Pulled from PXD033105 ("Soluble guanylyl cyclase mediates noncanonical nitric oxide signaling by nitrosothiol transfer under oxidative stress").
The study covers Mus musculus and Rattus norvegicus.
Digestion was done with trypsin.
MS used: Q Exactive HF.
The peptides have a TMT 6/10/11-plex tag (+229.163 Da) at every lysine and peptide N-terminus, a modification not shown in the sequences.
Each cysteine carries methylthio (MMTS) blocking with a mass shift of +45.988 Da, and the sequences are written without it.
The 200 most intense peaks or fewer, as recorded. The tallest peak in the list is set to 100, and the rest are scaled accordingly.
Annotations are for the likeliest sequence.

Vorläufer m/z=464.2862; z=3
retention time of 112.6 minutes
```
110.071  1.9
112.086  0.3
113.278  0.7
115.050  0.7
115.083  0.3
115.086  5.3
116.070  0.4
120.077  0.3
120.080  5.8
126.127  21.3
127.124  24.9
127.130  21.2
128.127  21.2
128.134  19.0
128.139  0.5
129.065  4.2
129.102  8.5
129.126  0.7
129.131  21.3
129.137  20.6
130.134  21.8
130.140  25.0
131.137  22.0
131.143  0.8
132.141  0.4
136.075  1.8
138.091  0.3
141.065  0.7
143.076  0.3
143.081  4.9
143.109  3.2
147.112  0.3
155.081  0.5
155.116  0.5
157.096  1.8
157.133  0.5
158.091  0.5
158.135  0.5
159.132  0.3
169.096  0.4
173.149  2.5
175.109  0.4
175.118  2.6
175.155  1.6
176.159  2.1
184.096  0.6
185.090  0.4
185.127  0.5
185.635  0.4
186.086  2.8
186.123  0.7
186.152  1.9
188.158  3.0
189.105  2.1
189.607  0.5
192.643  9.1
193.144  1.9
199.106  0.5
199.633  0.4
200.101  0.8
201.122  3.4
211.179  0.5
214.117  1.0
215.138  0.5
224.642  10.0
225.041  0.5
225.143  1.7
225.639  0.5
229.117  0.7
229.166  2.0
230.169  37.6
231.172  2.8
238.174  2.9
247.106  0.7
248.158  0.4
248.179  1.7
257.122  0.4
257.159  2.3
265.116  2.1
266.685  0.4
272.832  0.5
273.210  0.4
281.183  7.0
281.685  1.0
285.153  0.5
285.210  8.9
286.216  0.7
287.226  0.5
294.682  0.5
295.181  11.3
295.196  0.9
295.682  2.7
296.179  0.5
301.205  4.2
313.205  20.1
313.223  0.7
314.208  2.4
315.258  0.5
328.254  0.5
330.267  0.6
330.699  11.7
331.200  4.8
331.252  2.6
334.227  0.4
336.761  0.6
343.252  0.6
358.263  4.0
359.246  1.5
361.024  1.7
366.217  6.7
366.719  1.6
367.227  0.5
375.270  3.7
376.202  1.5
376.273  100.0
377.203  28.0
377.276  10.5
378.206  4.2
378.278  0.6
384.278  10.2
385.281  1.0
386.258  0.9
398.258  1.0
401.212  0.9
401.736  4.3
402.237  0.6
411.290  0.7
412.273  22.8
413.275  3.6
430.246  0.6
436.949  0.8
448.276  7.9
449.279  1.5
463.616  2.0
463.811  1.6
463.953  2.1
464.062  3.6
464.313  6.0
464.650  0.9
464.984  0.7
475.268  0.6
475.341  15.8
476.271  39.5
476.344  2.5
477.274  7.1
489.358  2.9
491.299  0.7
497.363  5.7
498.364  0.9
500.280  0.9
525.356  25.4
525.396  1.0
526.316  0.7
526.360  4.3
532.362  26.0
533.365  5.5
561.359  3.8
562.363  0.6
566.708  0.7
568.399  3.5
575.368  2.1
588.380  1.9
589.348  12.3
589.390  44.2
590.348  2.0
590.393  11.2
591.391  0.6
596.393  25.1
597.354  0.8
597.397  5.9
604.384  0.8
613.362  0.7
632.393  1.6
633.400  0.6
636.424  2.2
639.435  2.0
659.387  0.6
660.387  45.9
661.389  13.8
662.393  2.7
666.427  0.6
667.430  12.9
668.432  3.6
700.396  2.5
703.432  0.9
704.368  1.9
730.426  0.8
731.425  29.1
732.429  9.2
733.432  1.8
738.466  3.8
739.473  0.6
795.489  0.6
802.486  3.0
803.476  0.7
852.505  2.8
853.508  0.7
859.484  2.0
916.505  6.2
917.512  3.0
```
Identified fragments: 376.273: y1 | 660.387: b4 | 476.271: b2 | 230.169: intact tag | 731.425: b5 | 377.203: b1 | 532.362: y3 | 525.356: b3-CH4SO | 596.393: b4-CH4SO | 130.140: tag reporter | 127.124: tag reporter | 412.273: b2-CH4SO | 131.137: tag reporter | 130.134: tag reporter | 126.127: tag reporter | 129.131: tag reporter | 127.130: tag reporter | 128.127: tag reporter | 129.137: tag reporter | 128.134: tag reporter | 475.341: y2 | 661.389: b4 iso1 | 667.430: b5-CH4SO | 589.348: b3 | 377.276: y1 iso1 | 732.429: b5 iso1 | 129.102: int(GV-CO) | 448.276: a2 | 477.274: b2 iso1 | 916.505: b8 | 597.397: b4-CH4SO iso1 | 533.365: y3 iso1 | 115.086: int(AA-CO) | 143.081: int(AA) | 526.360: b3-CH4SO iso1 | 378.206: b1 iso1 | 129.065: int(AG) | 358.263: y1-H2O | 561.359: a3 | 738.466: b6-CH4SO | 413.275: b2-CH4SO iso1 | 668.432: b5-CH4SO iso1 | 917.512: b8 iso1 | 802.486: y7 | 238.174: y2 2+ | 186.086: int(AGG) | 231.172: intact tag iso1 | 852.505: b8-CH4SO | 662.393: b4 iso2 | 476.344: y2 iso1 | 590.348: b3 iso1 | 859.484: b7 | 733.432: b5 iso2 | 157.096: int(GV) | 632.393: a4 | 449.279: a2 iso1 | 359.246: y1-NH3 | 214.117: int(AAA) | 703.432: a5 | 295.196: y4 2+ | 131.143: tag reporter | 200.101: int(AAG) | 115.050: int(GG) | 853.508: b8-CH4SO iso1 | 129.126: tag reporter | 633.400: a4 iso1 | 795.489: b7-CH4SO | 378.278: y1 iso2 | 562.363: a3 iso1 | 739.473: b6-CH4SO iso1 | 157.133: int(LA-CO) | 128.139: tag reporter | 285.153: int(AGGV) | 185.127: int(LA) | 266.685: y3 2+ | 132.141: tag reporter iso1 | 257.122: int(AAGG)
Putative peptide: M[+15.9949]VLAAAGGVK (very high)
Modified residues: oxidation on M1
Formula: C56[13C]8H113N13[15N]2O16S
Theoretical neutral mass: 1389.8420 Da
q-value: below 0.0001
Taxon: Rattus norvegicus